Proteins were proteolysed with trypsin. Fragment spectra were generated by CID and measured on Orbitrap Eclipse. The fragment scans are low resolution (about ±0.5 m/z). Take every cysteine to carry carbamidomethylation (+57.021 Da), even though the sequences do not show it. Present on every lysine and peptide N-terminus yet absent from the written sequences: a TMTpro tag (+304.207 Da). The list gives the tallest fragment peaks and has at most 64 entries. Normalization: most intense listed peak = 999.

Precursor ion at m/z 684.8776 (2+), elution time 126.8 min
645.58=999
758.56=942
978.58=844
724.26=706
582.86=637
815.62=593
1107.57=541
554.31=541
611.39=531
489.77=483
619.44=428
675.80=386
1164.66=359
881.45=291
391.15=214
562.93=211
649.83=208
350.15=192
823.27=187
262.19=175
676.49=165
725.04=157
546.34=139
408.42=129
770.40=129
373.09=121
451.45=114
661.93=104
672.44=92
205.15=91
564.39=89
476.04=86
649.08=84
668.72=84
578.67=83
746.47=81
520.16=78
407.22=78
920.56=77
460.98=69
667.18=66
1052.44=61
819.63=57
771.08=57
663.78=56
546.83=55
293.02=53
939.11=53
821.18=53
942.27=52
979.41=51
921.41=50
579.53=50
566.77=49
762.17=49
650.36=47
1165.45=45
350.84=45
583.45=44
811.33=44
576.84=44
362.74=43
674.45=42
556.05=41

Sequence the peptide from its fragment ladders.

Precursor m/z 684.8776, charge 2+, neutral mass 1367.741 Da.

y ions, from the C-terminus, starting at water plus a proton (19.018):
y1 205.15: +186.13 = W
y2 262.19: +57.04 = G
y3 391.15: +128.96 = E
y4 554.31: +163.16 = Y
y5 611.39: +57.08 = G
y6 724.26: +112.87 = L/I
y7 823.27: +99.01 = V
From the last y ion up to MH+: 545.48 = a gap (could be L/I + Q, after taking off the terminal +304.21, in either order)

b ladder (N-terminus first), start = proton (1.007):
b(n) 546.34: +545.33 = a gap (could be L/I + Q, after taking off the terminal +304.21, in either order)
b(n) 645.58: +99.24 = V
b(n) 758.56: +112.98 = L/I
b(n) 815.62: +57.06 = G
b(n) 978.58: +162.96 = Y
b(n) 1107.57: +128.99 = E
b(n) 1164.66: +57.09 = G
Last b -> MH+ - H2O (whole peptide): 186.08 = W

Partial sequence: {545.33}VLGYEGW. Any L could be I.

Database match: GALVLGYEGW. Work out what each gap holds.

Gap 545.33 -> [TMTpro]-GAL (545.350)
The peptide's calculated mass is 1367.741 Da.

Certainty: very high, 99%
Assigned peaks: y1 at 205.15 | y2 at 262.19 | y3 at 391.15 | y4 at 554.31 | y5 at 611.39 | y6 at 724.26 | y7 at 823.27 | b3 at 546.34 | b4 at 645.58 | b5 at 758.56 | b6 at 815.62 | b7 at 978.58 | b8 at 1107.57 | b9 at 1164.66 | y3-H2O at 373.09 | precursor-H2O²⁺ at 675.80 | b7 isotope at 979.41